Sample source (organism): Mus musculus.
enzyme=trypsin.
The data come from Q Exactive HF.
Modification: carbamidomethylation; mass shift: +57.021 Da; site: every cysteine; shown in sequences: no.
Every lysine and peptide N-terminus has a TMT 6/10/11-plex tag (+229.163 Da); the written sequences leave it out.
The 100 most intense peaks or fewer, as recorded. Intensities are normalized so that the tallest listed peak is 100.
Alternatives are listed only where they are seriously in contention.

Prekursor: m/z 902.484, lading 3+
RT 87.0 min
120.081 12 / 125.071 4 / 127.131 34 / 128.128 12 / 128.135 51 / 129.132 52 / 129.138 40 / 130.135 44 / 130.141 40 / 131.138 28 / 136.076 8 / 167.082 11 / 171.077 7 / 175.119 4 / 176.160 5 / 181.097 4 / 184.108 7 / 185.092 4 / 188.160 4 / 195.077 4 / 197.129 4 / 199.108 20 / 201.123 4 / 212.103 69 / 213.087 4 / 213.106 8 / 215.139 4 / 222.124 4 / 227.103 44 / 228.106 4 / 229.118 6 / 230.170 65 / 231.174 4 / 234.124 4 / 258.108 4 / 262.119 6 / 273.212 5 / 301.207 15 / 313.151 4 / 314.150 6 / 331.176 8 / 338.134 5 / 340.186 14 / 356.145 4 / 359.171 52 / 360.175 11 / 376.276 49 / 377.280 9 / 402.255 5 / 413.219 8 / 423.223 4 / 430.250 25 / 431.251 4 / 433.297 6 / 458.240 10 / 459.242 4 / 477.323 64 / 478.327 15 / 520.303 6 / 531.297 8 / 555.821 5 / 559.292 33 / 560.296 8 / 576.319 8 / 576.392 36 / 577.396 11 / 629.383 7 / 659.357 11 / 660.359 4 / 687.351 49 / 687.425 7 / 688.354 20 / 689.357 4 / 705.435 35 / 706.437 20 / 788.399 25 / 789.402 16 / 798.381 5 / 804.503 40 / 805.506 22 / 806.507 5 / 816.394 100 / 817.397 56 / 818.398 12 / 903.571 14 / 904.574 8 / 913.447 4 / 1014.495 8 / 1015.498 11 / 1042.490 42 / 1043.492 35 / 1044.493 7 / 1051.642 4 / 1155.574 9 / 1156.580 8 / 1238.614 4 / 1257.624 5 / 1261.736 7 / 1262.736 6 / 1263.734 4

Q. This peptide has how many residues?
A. 20 residues in total.

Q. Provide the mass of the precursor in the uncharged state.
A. 2704.430 Da, i.e. (m/z − 1.00728) × 3.

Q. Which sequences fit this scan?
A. AEEQEPELTSTPNFVVEVTK - secure, 99%

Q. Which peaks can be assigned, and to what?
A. y1 (376.28) | y2 (477.32) | y3 (576.39) | y4 (705.44) | y5 (804.50) | y9 (1261.74) | b1 (301.21) | b2 (430.25) | b3 (559.29) | b4 (687.35) | b5 (816.39) | b6 (913.45) | b7 (1042.49) | b8 (1155.57) | y4-H2O (687.43) | b5-H2O (798.38) | b9-H2O (1238.61) | a1 (273.21) | a2 (402.26) | a3 (531.30) | a4 (659.36) | a5 (788.40) | a7 (1014.50) | internal TP-H2O (181.10) | internal PN-CO (184.11) | internal LT-H2O (197.13) | internal TP (199.11) | internal VT (201.12) | internal PN (212.10) | internal LT (215.14) | internal EP (227.10) | internal VE (229.12) | internal NF-CO (234.12) | internal EQ (258.11) | internal NF (262.12) | internal TPN (313.15) | internal EPE-H2O (338.13) | internal PEL (340.19) | internal EPE (356.15) | internal PNF (359.17) | internal PNFV (458.24) | imm(F) (120.08) | whole tag (230.17) | tag reporter (127.13) | tag reporter (128.13) | tag reporter (128.14) | tag reporter (129.13) | tag reporter (129.14) | tag reporter (130.14) | tag reporter (130.14) | tag reporter (131.14) | internal PN iso1 (213.11) | internal EP iso1 (228.11) | whole tag iso1 (231.17) | internal PNF iso1 (360.18) | y1 iso1 (377.28) | b2 iso1 (431.25) | internal PNFV iso1 (459.24) | y2 iso1 (478.33) | b3 iso1 (560.30) | y3 iso1 (577.40) | a4 iso1 (660.36) | b4 iso1 (688.35) | b4 iso2 (689.36) | y4 iso1 (706.44) | a5 iso1 (789.40) | y5 iso1 (805.51) | y5 iso2 (806.51) | b5 iso1 (817.40) | b5 iso2 (818.40) | b7 iso1 (1043.49) | b7 iso2 (1044.49) | b8 iso1 (1156.58) | y9 iso1 (1262.74) | y9 iso2 (1263.73)

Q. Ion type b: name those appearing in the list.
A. b1, b2, b3, b4, b5, b6, b7 and b8.

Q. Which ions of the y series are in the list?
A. y1, y2, y3, y4, y5 and y9.

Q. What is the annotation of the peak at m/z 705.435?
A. The peak at m/z 705.435 is assigned to y4, which represents the last 4 residues (EVTK), charge 1+.